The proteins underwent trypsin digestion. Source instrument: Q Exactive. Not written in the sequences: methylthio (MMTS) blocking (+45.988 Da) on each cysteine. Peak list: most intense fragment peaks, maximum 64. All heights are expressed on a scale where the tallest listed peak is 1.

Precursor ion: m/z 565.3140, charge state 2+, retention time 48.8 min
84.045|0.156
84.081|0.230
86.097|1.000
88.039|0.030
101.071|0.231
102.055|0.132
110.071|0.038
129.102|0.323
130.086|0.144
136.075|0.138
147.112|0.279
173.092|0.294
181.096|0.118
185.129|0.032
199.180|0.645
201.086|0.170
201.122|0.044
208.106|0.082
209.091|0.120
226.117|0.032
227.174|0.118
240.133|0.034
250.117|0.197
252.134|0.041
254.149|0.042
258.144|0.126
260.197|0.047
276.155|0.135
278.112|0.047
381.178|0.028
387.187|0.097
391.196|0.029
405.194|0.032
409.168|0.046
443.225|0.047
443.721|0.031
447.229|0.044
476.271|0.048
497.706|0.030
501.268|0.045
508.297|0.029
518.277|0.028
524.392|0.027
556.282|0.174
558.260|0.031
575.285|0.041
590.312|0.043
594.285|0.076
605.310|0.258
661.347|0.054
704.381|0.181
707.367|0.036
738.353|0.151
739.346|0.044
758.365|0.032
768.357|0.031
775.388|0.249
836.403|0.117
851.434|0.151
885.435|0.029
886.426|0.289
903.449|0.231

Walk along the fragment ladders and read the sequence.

The precursor ion at m/z 565.3140 carries charge 2+, so its neutral mass is 1128.613 Da.

The y series goes from the C-terminus, and its starting value is water plus a proton (19.018):
y1 147.112: +128.094 = K
y2 260.197: +113.085 = L/I
y4 476.271: +216.074 = a gap, perhaps D + T, or E + S
y5 590.312: +114.041 = N
y6 661.347: +71.035 = A
y7 775.388: +114.041 = N
y8 903.449: +128.061 = Q
Mass difference, last y ion to MH+: 226.17 = tentatively L/I + L/I

Partial sequence: [226.17]QNAN[216.074]LK. L stands for leucine or isoleucine, which have the same mass.

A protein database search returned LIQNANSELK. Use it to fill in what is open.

226.17 Da is LI, whose residues add up to 226.168.
216.074 Da is SE, whose residues add up to 216.075.
Whole peptide: calculated 1128.614 Da, measured 1128.613.

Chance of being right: 99%
Peaks accounted for:
ion	m/z
imm L/I	86.097
a2	199.180
y1-H2O	129.102
y8-NH3	886.426
y1	147.112
y7	775.388
y8	903.449
imm Q	101.071
imm K-NH3	84.081
imm E-H2O	84.045
y1-NH3	130.086
imm E	102.055
b2	227.174
y6	661.347
y4	476.271
y8-H2O^2	443.225
y2	260.197
y5	590.312
y7-NH3	758.365
y8-NH3^2	443.721
y8-H2O	885.435
Further peaks fit a co-eluting peptide: QPAEVSIEEK/2 at m/z 565.29, with b2 226.117, y2 276.155, y3 405.194, y4 518.277, y5 605.310, y6 704.381